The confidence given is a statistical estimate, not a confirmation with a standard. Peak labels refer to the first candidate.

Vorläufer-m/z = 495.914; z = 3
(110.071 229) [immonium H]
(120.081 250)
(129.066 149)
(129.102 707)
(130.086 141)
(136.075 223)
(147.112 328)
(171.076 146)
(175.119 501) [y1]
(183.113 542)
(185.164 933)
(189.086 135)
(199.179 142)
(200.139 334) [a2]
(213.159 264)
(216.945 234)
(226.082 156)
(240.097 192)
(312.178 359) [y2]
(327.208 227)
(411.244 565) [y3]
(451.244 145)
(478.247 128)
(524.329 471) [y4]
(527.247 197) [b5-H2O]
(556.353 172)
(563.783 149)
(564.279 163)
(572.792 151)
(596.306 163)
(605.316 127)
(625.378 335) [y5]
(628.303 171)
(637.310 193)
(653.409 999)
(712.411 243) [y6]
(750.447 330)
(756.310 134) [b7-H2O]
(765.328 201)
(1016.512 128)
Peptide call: QVSTENDSTLVHR
How sure: 99%
Chemical formula: C60H100N20O24
Calculated monoisotopic mass: 1484.7219 Da
Explained intensity: 30%
Bond coverage: 6 of 12
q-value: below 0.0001
Precursor neutral mass: 1484.720 Da

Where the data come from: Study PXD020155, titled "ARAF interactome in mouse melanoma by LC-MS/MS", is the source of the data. The material is from Mus musculus. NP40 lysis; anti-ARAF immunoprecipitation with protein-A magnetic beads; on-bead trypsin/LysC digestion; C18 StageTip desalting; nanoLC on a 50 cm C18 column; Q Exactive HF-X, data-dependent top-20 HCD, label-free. The sample: strain: NRAS-mutated mouse melanoma cells; material: cultured melanoma cells; medium: HAM F-12 with 10% fetal bovine serum; extract: anti-ARAF immunoprecipitation, on-bead tryptic digest. The protein sample was treated with trypsin for digestion. Spectra were recorded on Q Exactive HF-X using HCD fragmentation.